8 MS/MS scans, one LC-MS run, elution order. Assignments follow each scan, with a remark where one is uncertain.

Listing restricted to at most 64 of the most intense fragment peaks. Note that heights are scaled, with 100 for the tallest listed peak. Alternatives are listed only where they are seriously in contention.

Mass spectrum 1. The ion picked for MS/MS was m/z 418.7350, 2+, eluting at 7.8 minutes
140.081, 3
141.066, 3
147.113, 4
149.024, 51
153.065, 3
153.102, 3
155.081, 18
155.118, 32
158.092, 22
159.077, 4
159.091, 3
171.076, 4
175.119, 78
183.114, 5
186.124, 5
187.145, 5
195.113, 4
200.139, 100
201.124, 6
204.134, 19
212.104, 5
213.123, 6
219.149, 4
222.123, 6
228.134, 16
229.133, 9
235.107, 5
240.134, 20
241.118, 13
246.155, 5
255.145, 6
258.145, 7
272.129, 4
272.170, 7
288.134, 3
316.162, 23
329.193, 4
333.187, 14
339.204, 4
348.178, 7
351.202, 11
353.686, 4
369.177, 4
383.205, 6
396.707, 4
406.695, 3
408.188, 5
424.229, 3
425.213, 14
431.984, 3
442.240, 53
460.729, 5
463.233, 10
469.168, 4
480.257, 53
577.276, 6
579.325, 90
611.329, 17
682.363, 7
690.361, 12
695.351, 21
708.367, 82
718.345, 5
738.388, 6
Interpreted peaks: 175.12 -> y1 +R; 246.16 -> y2 +A; 333.19 -> y3 +S; 480.26 -> y4 +F; 579.33 -> y5 +V; 708.37 -> y6 +E; 258.15 -> b2 +KE; 158.09 -> y1-17; 229.13 -> y2-17; 316.16 -> y3-17; 463.23 -> y4-17; 690.36 -> y6-18; 240.13 -> b2-18; 241.12 -> b2-17; 339.20 -> b3-18; 141.07 -> int. SA-18; 159.08 -> int. SA; 235.11 -> int. FS
Sequences that fit:
* KEVFSAR (very strong, 99%)
Modifications: none | Precursor mass error: +0.3 ppm | Matched intensity: 47% | Cleavages seen: 6 of 6 | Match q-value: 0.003

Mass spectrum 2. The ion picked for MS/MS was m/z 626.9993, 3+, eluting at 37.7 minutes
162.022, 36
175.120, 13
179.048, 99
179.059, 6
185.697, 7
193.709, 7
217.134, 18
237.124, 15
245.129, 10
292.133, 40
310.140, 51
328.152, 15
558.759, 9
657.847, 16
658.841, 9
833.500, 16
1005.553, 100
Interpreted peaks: 179.05 -> y1 +C[Carbamidomethyl]; 292.13 -> y2 +L; 833.50 -> b7; 1005.55 -> b9 +GD; 657.85 -> b12-18^2; 310.14 -> int. PET-18; 328.15 -> int. PET
Sequences that fit:
* LVHRDIVGDPETALALC[Carbamidomethyl] (strong, 90%)
Modifications: carbamidomethylation on C17 | Precursor mass error: +4.9 ppm | Matched intensity: 72% | Cleavages seen: 4 of 16 | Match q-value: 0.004

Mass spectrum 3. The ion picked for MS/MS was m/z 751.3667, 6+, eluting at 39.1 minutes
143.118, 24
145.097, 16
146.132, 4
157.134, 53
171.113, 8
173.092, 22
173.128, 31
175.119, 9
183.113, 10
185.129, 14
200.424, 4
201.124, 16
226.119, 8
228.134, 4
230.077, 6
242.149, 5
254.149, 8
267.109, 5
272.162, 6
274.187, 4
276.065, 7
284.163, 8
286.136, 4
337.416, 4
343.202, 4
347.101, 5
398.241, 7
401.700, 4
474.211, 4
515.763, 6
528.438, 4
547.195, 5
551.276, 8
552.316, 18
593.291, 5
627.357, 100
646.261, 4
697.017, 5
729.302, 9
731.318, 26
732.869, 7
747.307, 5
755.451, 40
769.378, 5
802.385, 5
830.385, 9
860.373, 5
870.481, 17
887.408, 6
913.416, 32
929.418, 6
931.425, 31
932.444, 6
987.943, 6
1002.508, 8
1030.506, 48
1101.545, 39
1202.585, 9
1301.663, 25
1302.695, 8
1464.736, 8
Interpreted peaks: 175.12 -> y1 +R; 274.19 -> y2 +V; 627.36 -> y5 +PQQ; 755.45 -> y6 +K; 870.48 -> y7 +D; 515.76 -> y8^2 +C[Carbamidomethyl]; 1101.55 -> y9 +A; 551.28 -> y9^2; 1301.66 -> y11 +SI; 1464.74 -> y12 +Y; 732.87 -> y12^2; 185.13 -> b2 +AL; 731.32 -> b6; 830.39 -> b7 +V; 931.43 -> b8 +T; 1030.51 -> b9 +V; 1202.59 -> b11 +TA; 913.42 -> b8-18; 593.29 -> b11-17^2; 157.13 -> a2; 802.39 -> a7; 1002.51 -> a9; 143.12 -> int. IG-28; 145.10 -> int. TA-28; 171.11 -> int. IG; 173.09 -> int. TA; 173.13 -> int. VT-28; 183.11 -> int. VT-18; 201.12 -> int. VT; 226.12 -> int. PQ; 228.13 -> int. NL; 242.15 -> int. AIG; 254.15 -> int. VTA-18; 267.11 -> int. HE; 272.16 -> int. VTA; 276.07 -> int. C[Carbamidomethyl]D; 347.10 -> int. AC[Carbamidomethyl]D; 547.20 -> int. C[Carbamidomethyl]DRD
Sequences that fit:
* ALC[Carbamidomethyl]DRDVTVTAIGIGDMFHEKHESENLYSIAC[Carbamidomethyl]DKPQQVR (strong, 90%)
Modifications: carbamidomethylation on C3 and carbamidomethylation on C32 | Precursor mass error: +3.3 ppm | Matched intensity: 84% | Cleavages seen: 15 of 38 | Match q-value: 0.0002

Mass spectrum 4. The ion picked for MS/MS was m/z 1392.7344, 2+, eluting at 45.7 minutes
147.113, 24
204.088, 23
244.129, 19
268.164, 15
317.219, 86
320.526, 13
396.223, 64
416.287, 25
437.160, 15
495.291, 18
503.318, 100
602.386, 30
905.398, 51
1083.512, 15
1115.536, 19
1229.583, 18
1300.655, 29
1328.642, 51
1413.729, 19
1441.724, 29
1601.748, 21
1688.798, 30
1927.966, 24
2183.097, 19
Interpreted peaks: 147.11 -> y1 +K; 317.22 -> y3 +GI; 416.29 -> y4 +V; 503.32 -> y5 +S; 602.39 -> y6 +V; 905.40 -> b8; 1115.54 -> b10 +PL; 1229.58 -> b11 +N; 1328.64 -> b12 +V; 1441.72 -> b13 +L; 1601.75 -> b14 +C[Carbamidomethyl]; 1688.80 -> b15 +S; 2183.10 -> b20; 1083.51 -> b20-17^2; 1300.66 -> a12; 1413.73 -> a13; 244.13 -> int. SVG; 268.16 -> int. PGI; 396.22 -> int. PGIQ; 495.29 -> int. PGIQV
Sequences that fit:
* SDTQRDTTPLNVLC[Carbamidomethyl]SPGIQVVSVGIK (strong, 90%)
Modifications: carbamidomethylation on C14 | Precursor mass error: +2.0 ppm | Matched intensity: 90% | Cleavages seen: 12 of 25 | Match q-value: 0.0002

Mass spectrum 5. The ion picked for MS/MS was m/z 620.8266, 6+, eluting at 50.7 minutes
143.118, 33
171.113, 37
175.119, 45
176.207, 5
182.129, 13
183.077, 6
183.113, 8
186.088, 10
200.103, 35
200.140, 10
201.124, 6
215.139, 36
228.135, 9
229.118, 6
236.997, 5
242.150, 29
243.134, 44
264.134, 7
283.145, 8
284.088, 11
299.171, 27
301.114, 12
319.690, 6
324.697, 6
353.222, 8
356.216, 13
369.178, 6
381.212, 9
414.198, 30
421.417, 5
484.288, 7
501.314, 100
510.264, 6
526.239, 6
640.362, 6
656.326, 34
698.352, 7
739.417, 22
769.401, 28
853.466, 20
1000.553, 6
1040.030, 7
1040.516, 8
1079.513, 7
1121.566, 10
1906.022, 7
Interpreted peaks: 175.12 -> y1 +R; 501.31 -> y4 +PTK; 319.69 -> y5^2 +H; 739.42 -> y6 +T; 853.47 -> y7 +N; 1040.03 -> y17^2; 1121.57 -> y18^2 +Y; 243.13 -> b2 +LE; 356.22 -> b3 +I; 656.33 -> b6 +GQD; 769.40 -> b7 +L; 484.29 -> y4-17; 215.14 -> a2; 143.12 -> int. IG-28; 171.11 -> int. IG; 183.11 -> int. TV-18; 186.09 -> int. GQ; 200.10 -> int. AQ; 200.14 -> int. QV-28; 201.12 -> int. TV; 228.14 -> int. QV; 229.12 -> int. DL; 242.15 -> int. IQ; 299.17 -> int. IGQ; 301.11 -> int. GQD; 414.20 -> int. IGQD
Sequences that fit:
* LEIGQDLIQVAVAQYADTVRPEFYFNTHPTKR (strong, 90%)
Modifications: none | Precursor mass error: +1.4 ppm | Matched intensity: 81% | Cleavages seen: 11 of 31 | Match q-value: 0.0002

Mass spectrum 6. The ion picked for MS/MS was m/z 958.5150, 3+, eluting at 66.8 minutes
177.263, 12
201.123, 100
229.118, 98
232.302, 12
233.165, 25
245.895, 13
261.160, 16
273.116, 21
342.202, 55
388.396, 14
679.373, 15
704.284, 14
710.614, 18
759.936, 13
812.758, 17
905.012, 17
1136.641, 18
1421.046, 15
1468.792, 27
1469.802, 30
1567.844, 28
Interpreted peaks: 1136.64 -> y9; 1468.79 -> y12 +GQF; 1567.84 -> y13 +V; 229.12 -> b2 +DI; 342.20 -> b3 +L; 201.12 -> a2; 233.17 -> int. LF-28; 261.16 -> int. LF; 273.12 -> int. SAN; 1469.80 -> y12 M+1
Sequences that fit:
* DILFLFDGSANLVGQFPVVRDFLYK (weak, 60%)

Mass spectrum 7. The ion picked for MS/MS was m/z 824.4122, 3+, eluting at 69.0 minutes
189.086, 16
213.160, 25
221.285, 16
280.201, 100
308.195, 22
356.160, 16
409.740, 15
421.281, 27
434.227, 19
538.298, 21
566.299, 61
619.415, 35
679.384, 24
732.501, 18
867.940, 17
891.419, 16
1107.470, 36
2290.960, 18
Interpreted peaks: 434.23 -> y4; 891.42 -> y8; 1107.47 -> y10 +SE; 356.16 -> b3 +[Gln->pyro-Glu]-QFP; 566.30 -> b5 +PI; 679.38 -> b6 +L; 308.20 -> int. PPI; 421.28 -> int. PPIL
Sequences that fit:
* [Gln->pyro-Glu]-QFPPILVVLASSESEDNVEEASK (strong, 90%)
Modifications: cyclisation to pyroglutamate on the N-terminus | Precursor mass error: +1.3 ppm | Matched intensity: 44% | Cleavages seen: 6 of 22 | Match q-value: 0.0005

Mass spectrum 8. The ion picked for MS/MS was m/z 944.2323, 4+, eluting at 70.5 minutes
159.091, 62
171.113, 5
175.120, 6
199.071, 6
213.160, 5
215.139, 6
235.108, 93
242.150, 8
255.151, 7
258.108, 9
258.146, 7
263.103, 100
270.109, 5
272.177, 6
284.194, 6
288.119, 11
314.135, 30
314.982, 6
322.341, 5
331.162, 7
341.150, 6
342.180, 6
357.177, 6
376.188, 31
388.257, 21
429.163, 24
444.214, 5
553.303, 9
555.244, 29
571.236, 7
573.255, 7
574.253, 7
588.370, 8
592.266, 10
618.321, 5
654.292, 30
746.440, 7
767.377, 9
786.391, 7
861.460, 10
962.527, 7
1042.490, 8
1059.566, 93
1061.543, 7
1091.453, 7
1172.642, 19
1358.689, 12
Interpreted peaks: 388.26 -> y3 +LQK; 588.37 -> y5 +TV; 746.44 -> y7 +SA; 861.46 -> y8 +D; 962.53 -> y9 +T; 1059.57 -> y10 +P; 1172.64 -> y11 +L; 263.10 -> b2 +DF; 376.19 -> b3 +L; 592.27 -> b5 +TD; 1091.45 -> b10; 258.15 -> y2-17; 574.25 -> b5-18; 235.11 -> a2; 171.11 -> int. AV; 213.16 -> int. VL; 215.14 -> int. LT; 242.15 -> int. IQ; 258.11 -> int. QE; 270.11 -> int. TDA-18; 284.19 -> int. AVL; 288.12 -> int. TDA; 314.14 -> int. TDP; 357.18 -> int. QEV; 429.16 -> int. TDPD; 571.24 -> int. PDTDAA; 573.26 -> int. PTDSAT; 159.09 -> imm. W
Sequences that fit:
* DFLTDPDTDAATIQEVSEAVLALWLPTDSATVLQK (strong, 90%)
Modifications: none | Precursor mass error: +1.8 ppm | Matched intensity: 78% | Cleavages seen: 11 of 34 | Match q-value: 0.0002

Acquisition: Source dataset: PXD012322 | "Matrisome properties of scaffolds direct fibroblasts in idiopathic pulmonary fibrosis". The sample originates from Homo sapiens. The study compares decellularized lung scaffolds from healthy donors and idiopathic pulmonary fibrosis (IPF) patients for biomechanics and matrisome composition. Healthy primary lung fibroblasts were repopulated onto both scaffold types in heavy SILAC medium and followed for up to 9 days, so newly made (heavy) proteins could be told apart from preexisting scaffold (light) proteins. Lyophilized scaffold slices homogenized in 8 M urea, reduced, alkylated, trypsin digested, desalted on C18 or SOLA-SPE; 1 µg peptides on 25 cm EASY-spray column, EASY-nLC 1000, 60 min gradient, Q Exactive Plus top-15 DDA. Sample conditions: clinical group: healthy. The protease here was trypsin. Fragmentation was carried out by HCD.